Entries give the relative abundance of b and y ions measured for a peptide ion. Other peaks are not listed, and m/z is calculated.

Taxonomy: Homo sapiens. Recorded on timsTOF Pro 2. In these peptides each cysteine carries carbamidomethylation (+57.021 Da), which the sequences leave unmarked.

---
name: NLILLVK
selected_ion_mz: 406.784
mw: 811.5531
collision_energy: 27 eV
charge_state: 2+
x: [246.18, 359.27, 454.30, 472.35, 585.43, 698.52]
rel_int: [27, 45, 37, 100, 28, 24]
assignment: ["y2", "y3", "b4", "y4", "y5", "y6"]

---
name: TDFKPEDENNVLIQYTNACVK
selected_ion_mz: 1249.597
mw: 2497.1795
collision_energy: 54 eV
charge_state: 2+
x: [477.25, 492.25, 718.34, 833.37, 855.40, 983.46, 1209.63]
rel_int: [34, 40, 100, 63, 45, 54, 37]
assignment: ["y4", "b4", "b6", "b7", "y7", "y8", "y10"]

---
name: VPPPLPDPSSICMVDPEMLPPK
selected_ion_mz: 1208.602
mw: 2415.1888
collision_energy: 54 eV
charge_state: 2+
x: [341.22, 454.30, 504.32, 716.40, 811.44, 987.51, 1516.72]
rel_int: [73, 100, 23, 78, 65, 47, 46]
assignment: ["y3", "y4", "b5", "b7", "y7", "b10", "y13"]

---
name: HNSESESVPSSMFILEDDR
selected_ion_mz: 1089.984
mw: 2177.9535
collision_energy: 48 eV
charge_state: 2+
x: [534.22, 555.22, 647.30, 684.26, 760.38, 771.29, 870.36, 967.41, 1212.56, 1309.61]
rel_int: [52, 78, 75, 82, 61, 100, 33, 15, 37, 51]
assignment: ["y4", "b5", "y5", "b6", "y6", "b7", "b8", "b9", "y10", "y11"]

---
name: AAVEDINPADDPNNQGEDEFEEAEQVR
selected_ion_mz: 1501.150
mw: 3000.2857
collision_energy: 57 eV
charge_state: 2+
x: [274.19, 402.25, 486.22, 531.29, 599.30, 602.33, 713.35, 731.37, 810.40, 881.44, 996.46, 1007.48, 1111.49, 1136.52, 1322.59, 1437.61]
rel_int: [57, 36, 47, 12, 48, 39, 100, 13, 40, 27, 24, 32, 26, 24, 31, 21]
assignment: ["y2", "y3", "b5", "y4", "b6", "y5", "b7", "y6", "b8", "b9", "b10", "y8", "b11", "y9", "b13", "y12"]

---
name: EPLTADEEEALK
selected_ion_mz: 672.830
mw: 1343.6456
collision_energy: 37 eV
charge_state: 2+
x: [260.20, 441.23, 460.28, 718.36, 833.39, 904.43, 1005.47, 1118.56, 1215.61]
rel_int: [72, 51, 43, 46, 100, 55, 95, 39, 33]
assignment: ["y2", "b4", "y4", "y6", "y7", "y8", "y9", "y10", "y11"]

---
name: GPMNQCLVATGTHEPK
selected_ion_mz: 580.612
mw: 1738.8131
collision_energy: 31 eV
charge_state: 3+
x: [244.17, 286.12, 334.67, 373.21, 385.20, 400.16, 420.71, 510.27, 528.22, 606.81, 611.31, 668.34, 670.84, 688.25, 727.86, 748.83, 769.38, 793.38, 801.34, 840.42, 841.90, 900.41, 939.49, 1052.57, 1212.60]
rel_int: [24, 23, 21, 39, 40, 19, 75, 32, 31, 37, 22, 36, 34, 57, 26, 23, 19, 23, 22, 100, 47, 15, 27, 11, 17]
assignment: ["y2", "b3", "y6^2+", "y3", "y7^2+", "b4", "y8^2+", "y4", "b5", "y11^2+", "y5", "y6", "y12^2+", "b6", "y13^2+", "b14^2+", "y7", "y14^2+", "b7", "y8", "y15^2+", "b8", "y9", "y10", "y11"]

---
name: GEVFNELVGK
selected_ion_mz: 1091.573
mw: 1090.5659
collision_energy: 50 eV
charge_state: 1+
x: [416.29, 545.33, 789.38, 806.44, 888.45, 905.51]
rel_int: [73, 100, 67, 55, 62, 47]
assignment: ["y4", "y5", "b7", "y7", "b8", "y8"]

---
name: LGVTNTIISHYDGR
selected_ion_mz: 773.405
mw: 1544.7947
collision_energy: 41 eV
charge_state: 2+
x: [347.17, 371.23, 647.29, 734.32, 847.41, 960.49, 1061.54, 1175.58, 1276.63]
rel_int: [80, 69, 43, 100, 48, 60, 54, 6, 63]
assignment: ["y3", "b4", "y5", "y6", "y7", "y8", "y9", "y10", "y11"]